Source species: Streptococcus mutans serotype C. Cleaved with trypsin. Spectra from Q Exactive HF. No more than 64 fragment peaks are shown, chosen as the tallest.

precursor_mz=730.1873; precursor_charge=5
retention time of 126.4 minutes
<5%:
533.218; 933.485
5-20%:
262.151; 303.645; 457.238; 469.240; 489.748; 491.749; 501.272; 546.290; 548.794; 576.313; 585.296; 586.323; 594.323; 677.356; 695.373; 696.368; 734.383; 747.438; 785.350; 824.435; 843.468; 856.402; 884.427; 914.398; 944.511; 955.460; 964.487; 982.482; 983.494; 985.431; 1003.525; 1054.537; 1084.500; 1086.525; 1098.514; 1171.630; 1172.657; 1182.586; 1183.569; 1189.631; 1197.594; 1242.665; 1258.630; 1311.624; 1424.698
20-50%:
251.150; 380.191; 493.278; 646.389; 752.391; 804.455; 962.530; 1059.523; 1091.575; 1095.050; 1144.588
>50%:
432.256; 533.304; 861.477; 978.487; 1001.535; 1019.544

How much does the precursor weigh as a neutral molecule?
3645.900 Da; that is (m/z − 1.00728) times 5.

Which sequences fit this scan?
IHELTTGPEILEAFGSHGLDAVVAGIGTGGTITGISR
ID confidence: very strong

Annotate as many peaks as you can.
533.304 -> y5, 978.487 -> b9, 861.477 -> y9, 1019.544 -> y11, 432.256 -> y4, 1001.535 -> y11-H2O, 1095.050 -> b21++, 1091.575 -> b10, 804.455 -> y8, 646.389 -> y6, 752.391 -> b7, 1144.588 -> b22++, 380.191 -> b3, 962.530 -> y10, 251.150 -> b2, 493.278 -> b4, 1059.523 -> b20++, 843.468 -> y9-H2O, 747.438 -> y7, 734.383 -> b7-H2O, 262.151 -> y2, 501.272 -> y11-H2O++, 594.323 -> b5, 489.748 -> b9++, 677.356 -> b6-H2O, 1171.630 -> y13-H2O, 546.290 -> b10++, 576.313 -> b5-H2O, 1242.665 -> y14-H2O, 586.323 -> y13-H2O++, 695.373 -> b6, 944.511 -> y10-H2O, 933.485 -> y29+++